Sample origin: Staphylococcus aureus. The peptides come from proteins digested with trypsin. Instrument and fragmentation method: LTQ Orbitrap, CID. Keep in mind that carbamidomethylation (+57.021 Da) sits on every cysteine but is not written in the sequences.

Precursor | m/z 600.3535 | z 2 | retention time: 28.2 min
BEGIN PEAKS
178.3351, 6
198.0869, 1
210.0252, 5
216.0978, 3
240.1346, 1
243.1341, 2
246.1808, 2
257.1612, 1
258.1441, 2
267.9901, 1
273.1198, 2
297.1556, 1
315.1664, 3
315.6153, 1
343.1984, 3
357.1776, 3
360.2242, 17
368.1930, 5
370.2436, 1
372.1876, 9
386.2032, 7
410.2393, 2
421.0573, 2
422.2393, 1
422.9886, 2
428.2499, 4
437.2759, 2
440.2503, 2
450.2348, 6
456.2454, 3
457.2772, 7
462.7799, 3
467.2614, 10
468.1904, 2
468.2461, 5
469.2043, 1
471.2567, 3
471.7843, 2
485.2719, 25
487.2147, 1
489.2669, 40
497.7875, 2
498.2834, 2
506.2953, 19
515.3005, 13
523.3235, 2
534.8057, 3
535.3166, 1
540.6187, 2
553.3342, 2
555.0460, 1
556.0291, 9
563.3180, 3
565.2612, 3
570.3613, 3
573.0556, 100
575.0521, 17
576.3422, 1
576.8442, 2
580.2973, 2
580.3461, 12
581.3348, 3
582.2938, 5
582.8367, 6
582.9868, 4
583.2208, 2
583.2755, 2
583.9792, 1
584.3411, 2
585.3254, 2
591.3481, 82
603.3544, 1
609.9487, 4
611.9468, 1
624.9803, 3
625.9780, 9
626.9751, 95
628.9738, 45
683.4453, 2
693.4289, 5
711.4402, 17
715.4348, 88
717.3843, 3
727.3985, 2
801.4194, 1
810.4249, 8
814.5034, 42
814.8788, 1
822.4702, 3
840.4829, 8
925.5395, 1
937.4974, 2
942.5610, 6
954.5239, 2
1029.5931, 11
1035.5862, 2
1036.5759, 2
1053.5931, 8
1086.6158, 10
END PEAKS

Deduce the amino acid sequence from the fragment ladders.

Precursor: m/z 600.3535; charge: 2+; neutral mass: 1198.692 Da.

y fragments, read from the C-terminus, starting with one water and one proton (19.018):
y2 246.1808: +227.1630 = a gap that may be K + V (this step gives no order)
y3 360.2242: +114.0434 = N
y4 489.2669: +129.0427 = E
y6 715.4348: +226.1679 = maybe L/I + L/I
y7 814.5034: +99.0686 = V
y8 942.5610: +128.0576 = Q
y9 1029.5931: +87.0321 = S
y10 1086.6158: +57.0227 = G
Difference between MH+ and the last y ion: 113.08 = L/I

b ladder, starting at 1.007 for a proton, read from the N-terminus:
b? 258.1441: +257.1368 = a gap that may be E + K, or R + T (this step gives no order)
b? 386.2032: +128.0591 = Q
b? 485.2719: +99.0687 = V
b? 711.4402: +226.1683 = maybe L/I + L/I
b? 840.4829: +129.0427 = E
b? 954.5239: +114.0410 = N
b? 1053.5931: +99.0692 = V
(MH+ - H2O) less the final b ion: 128.10 = K

Together the steps give LGSQV<226.1683>ENVK, with each open stretch written as its mass. L stands for leucine or isoleucine, which have the same mass.

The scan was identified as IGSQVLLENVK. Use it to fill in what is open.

226.1683: LL, 226.168 by calculation
Total: 1198.692 Da calculated, 1198.692 Da from the precursor.

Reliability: 99%
Peak annotations:
| m/z | ion |
|---|---|
| 246.18 | y2 +VK |
| 360.22 | y3 +N |
| 489.27 | y4 +E |
| 715.43 | y6 +LL |
| 814.50 | y7 +V |
| 942.56 | y8 +Q |
| 471.78 | y8^2 |
| 1029.59 | y9 +S |
| 515.30 | y9^2 |
| 1086.62 | y10 +G |
| 258.14 | b3 +IGS |
| 386.20 | b4 +Q |
| 485.27 | b5 +V |
| 711.44 | b7 +LL |
| 840.48 | b8 +E |
| 954.52 | b9 +N |
| 1053.59 | b10 +V |
| 343.20 | y3-NH3 |
| 471.26 | y4-H2O |
| 584.34 | y5-H2O |
| 585.33 | y5-NH3 |
| 925.54 | y8-NH3 |
| 462.78 | y8-H2O^2 |
| 506.30 | y9-H2O^2 |
| 534.81 | y10-H2O^2 |
| 240.13 | b3-H2O |
| 368.19 | b4-H2O |
| 467.26 | b5-H2O |
| 468.25 | b5-NH3 |
| 580.35 | b6-H2O |
| 581.33 | b6-NH3 |
| 693.43 | b7-H2O |
| 822.47 | b8-H2O |
| 937.50 | b9-NH3 |
| 1035.59 | b10-H2O |
| 1036.58 | b10-NH3 |
| 457.28 | a5 |
| 683.45 | a7 |
| 591.35 | precursor-H2O^2 |
| 198.09 | internal SQ-H2O |
| 216.10 | internal SQ |
| 243.13 | internal LE |
| 273.12 | internal GSQ |
| 297.16 | internal SQV-H2O |
| 315.17 | internal SQV |
| 357.18 | internal LEN |
| 372.19 | internal GSQV |
| 428.25 | internal SQVL |
| 456.25 | internal LENV |